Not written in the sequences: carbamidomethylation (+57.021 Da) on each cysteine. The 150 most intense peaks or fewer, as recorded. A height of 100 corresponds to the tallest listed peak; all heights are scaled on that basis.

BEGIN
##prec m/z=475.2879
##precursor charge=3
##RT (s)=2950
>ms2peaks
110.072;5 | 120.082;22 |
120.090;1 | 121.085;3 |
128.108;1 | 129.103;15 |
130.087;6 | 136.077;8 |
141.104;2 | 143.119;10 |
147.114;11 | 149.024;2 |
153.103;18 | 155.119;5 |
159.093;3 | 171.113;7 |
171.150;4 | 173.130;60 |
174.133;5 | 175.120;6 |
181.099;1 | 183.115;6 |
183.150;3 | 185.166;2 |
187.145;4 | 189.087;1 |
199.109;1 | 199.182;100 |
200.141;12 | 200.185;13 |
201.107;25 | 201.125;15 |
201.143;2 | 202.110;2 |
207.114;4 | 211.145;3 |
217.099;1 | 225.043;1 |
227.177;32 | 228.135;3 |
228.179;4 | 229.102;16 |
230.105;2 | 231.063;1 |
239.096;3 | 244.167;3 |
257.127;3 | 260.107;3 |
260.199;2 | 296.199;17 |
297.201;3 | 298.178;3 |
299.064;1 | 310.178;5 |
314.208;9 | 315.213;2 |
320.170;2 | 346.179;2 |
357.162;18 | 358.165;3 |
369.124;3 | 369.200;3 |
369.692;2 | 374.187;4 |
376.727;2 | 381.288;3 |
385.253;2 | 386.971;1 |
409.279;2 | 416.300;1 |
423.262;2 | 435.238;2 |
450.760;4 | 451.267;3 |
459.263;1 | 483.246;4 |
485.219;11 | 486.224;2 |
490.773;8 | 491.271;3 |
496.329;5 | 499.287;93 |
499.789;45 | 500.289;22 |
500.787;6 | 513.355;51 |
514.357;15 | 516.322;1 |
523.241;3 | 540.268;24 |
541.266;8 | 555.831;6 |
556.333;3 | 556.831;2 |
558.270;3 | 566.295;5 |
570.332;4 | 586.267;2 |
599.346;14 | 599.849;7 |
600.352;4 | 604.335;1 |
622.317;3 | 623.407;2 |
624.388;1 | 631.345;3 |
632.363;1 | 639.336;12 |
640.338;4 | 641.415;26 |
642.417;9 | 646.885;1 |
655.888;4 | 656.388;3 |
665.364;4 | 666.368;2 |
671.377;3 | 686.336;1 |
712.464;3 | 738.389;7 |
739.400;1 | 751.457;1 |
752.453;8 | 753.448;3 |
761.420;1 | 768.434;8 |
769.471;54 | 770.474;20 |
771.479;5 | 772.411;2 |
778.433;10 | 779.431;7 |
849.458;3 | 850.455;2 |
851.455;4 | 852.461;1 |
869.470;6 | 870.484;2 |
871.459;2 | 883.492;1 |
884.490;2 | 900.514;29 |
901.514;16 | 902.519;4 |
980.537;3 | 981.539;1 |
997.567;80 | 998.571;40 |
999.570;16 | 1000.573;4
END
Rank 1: LLSLPMQQPRKI, probability 99%
Formula: C64H114N18O16S | Theoretical neutral mass: 1422.8381 Da | Error: +2.7 ppm | Backbone bonds with an ion: 11 of 11 | From protein: CMP-N-acetylneuraminate-beta-galactosamide-alpha-2,3-sialyltransferase 4 (ST3GAL4, Q11206) | Protein positions: 244-255 | Measured neutral mass: 1422.842 Da
Peak annotations:
| m/z | ion |
|---|---|
| 199.18 | a2 |
| 499.29 | y8 2+ |
| 997.57 | y8 |
| 173.13 | internal LS-CO |
| 769.47 | y6 |
| 513.36 | y4 |
| 499.79 | y8 2+ isotope |
| 998.57 | y8 isotope |
| 227.18 | b2 |
| 900.51 | y7 |
| 641.42 | y5 |
| 201.11 | internal PM-CO |
| 500.29 | y8 2+ 2nd isotope |
| 770.47 | y6 isotope |
| 357.16 | internal PMQ |
| 296.20 | b3-H2O |
| 229.10 | internal PM |
| 999.57 | y8 2nd isotope |
| 901.51 | y7 isotope |
| 201.13 | internal LS |
| 514.36 | y4 isotope |
| 599.35 | y10 2+ |
| 200.19 | a2 isotope |
| 200.14 | y3-NH3 2+ |
| 485.22 | internal PMQQ |
| 314.21 | b3 |
| 642.42 | y5 isotope |
| 752.45 | y6-NH3 |
| 490.77 | y8-NH3 2+ |
| 599.85 | y10 2+ isotope |
| 183.12 | internal LS-H2O |
| 555.83 | y9 2+ |
| 500.79 | y8 2+ 3rd isotope |
| 174.13 | internal LS-CO isotope |
| 771.48 | y6 2nd isotope |
| 496.33 | y4-NH3 |
| 450.76 | y7 2+ |
| 228.18 | b2 isotope |
| 655.89 | y11 2+ |
| 600.35 | y10 2+ 2nd isotope |
| 902.52 | y7 2nd isotope |
| 1000.57 | y8 3rd isotope |
| 298.18 | internal SLP |
| 556.33 | y9 2+ isotope |
| 297.20 | b3-H2O isotope |
| 211.15 | internal LP |
| 656.39 | y11 2+ isotope |
| 183.15 | internal LP-CO |
| 980.54 | y8-NH3 |
| 358.17 | internal PMQ isotope |
| 257.13 | internal QQ |
| 260.11 | internal MQ |
| 491.27 | y8-NH3 2+ isotope |
| 260.20 | y2 |
| 409.28 | b4-H2O |
| 376.73 | y6-NH3 2+ |
| 486.22 | internal PMQQ isotope |
| 556.83 | y9 2+ 2nd isotope |
| 202.11 | internal PM-CO isotope |
| 230.11 | internal PM isotope |
| 315.21 | b3 isotope |
| 624.39 | y5-NH3 |
| 646.89 | b11 2+ |
| 883.49 | y7-NH3 |
| 416.30 | y3 |
| 981.54 | y8-NH3 isotope |

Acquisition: The sample originates from Homo sapiens. Acquired with HCD fragmentation.